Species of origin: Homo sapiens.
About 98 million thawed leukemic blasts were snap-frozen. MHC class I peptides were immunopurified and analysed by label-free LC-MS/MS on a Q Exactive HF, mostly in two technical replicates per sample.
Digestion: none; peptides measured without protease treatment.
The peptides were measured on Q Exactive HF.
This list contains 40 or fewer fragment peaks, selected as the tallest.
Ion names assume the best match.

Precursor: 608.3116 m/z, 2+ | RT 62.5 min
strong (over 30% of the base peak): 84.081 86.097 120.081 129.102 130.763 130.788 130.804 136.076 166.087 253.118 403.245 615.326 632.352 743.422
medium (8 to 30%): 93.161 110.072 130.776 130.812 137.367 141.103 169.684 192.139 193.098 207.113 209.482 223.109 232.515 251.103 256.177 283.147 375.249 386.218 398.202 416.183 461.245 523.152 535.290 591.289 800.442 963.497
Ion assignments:
166.09 y1
253.12 y2
416.18 y3
256.18 b2
403.25 b3
615.33 b5
743.42 b6
800.44 b7
963.50 b8
386.22 b3-NH3
375.25 a3
223.11 internal YS-CO
251.10 internal YS
398.20 internal PDKG
84.08 imm. K-NH3
120.08 imm. F
136.08 imm. Y
Best candidate: RVFPDKGYSF [0.99]
Mods: none; Chemical formula: C58H82N14O15; Precursor error: +0.2 ppm; Intensity explained: 58%; Species: Homo sapiens; Measured neutral mass: 1214.609 Da; Order not shown by the fragments: R1-V2, P4-D5